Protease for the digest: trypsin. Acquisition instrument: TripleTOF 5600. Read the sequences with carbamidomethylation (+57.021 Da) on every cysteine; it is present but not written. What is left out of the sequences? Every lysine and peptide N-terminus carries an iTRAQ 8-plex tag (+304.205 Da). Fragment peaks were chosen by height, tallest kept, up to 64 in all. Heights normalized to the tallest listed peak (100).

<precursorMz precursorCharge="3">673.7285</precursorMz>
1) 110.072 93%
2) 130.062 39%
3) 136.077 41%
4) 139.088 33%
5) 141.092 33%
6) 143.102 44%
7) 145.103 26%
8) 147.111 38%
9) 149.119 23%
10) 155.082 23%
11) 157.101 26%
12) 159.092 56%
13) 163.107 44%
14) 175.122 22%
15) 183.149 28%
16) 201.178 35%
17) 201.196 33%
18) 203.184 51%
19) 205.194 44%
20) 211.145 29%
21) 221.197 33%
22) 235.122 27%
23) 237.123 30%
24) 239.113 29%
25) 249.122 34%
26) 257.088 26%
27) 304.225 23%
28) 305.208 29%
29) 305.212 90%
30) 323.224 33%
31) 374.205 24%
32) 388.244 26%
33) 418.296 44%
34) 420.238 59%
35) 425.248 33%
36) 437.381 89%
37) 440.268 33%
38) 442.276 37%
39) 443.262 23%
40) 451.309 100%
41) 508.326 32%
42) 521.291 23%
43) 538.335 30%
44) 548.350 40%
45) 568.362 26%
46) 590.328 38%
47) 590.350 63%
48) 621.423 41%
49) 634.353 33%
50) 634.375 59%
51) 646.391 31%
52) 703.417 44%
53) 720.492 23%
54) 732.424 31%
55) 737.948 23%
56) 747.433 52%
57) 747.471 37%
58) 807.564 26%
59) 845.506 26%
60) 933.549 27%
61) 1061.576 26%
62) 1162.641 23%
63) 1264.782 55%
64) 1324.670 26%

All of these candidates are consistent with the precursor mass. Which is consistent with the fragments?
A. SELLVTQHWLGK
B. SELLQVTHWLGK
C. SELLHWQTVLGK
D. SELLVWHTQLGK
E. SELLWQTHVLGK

Best fit: E

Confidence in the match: confident, 99%
Labelled peaks:
110.072	H immonium
159.092	W immonium
305.212	tag ion
521.291	b2
621.423	y3
634.375	b3
720.492	y4
747.433	b10-H2O²⁺
933.549	b5
1061.576	b6
1162.641	b7